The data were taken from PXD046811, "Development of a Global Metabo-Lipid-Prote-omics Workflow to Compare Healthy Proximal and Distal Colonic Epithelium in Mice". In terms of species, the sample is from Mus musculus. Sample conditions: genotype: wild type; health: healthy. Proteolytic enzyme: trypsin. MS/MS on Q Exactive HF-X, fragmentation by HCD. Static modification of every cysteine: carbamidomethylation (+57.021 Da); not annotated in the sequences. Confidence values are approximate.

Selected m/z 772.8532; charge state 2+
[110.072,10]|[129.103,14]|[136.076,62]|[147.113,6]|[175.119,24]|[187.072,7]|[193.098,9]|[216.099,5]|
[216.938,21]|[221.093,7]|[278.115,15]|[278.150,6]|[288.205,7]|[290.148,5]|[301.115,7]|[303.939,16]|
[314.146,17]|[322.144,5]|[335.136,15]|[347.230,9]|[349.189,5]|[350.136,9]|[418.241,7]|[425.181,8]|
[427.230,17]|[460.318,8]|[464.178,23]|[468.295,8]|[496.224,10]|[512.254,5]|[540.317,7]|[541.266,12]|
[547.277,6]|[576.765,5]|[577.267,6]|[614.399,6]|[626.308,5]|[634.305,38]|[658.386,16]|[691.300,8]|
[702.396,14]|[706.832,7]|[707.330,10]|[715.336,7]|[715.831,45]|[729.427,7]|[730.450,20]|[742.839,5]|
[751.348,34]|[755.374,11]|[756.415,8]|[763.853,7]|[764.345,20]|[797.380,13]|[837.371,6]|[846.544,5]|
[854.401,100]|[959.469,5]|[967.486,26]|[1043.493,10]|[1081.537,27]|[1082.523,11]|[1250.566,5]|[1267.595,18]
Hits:
  [Carbamyl]-AYGENIGYSEKDR, 85%
  none of these, 15%
Mods: carbamylation on the N-terminus | Mass error: +1.0 ppm | Intensity explained: 56% | Cleavages seen: 11 of 12 | Precursor neutral mass: 1543.692 Da
Peaks accounted for: y(1) at 175.119 | y(2) at 290.148 | y(3) at 418.241 | y(4) at 547.277 | y(6) at 797.380 | y(7) at 854.401 | y(8) at 967.486 | y(9) at 1081.537 | y(9)++ at 541.266 | y(11) at 1267.595 | y(12)++ at 715.831 | b(2) at 278.115 | b(3) at 335.136 | b(4) at 464.178 | b(6) at 691.300 | y(7)-NH3 at 837.371 | y(11)-NH3 at 1250.566 | y(12)-H2O++ at 706.832 | y(12)-NH3++ at 707.330 | precursor-H2O++ at 763.853 | precursor-NH3++ at 764.345 | int(GE) at 187.072 | int(YG-CO) at 193.098 | int(YG) at 221.093 | int(GEN) at 301.115 | int(YGE) at 350.136 | Y immonium at 136.076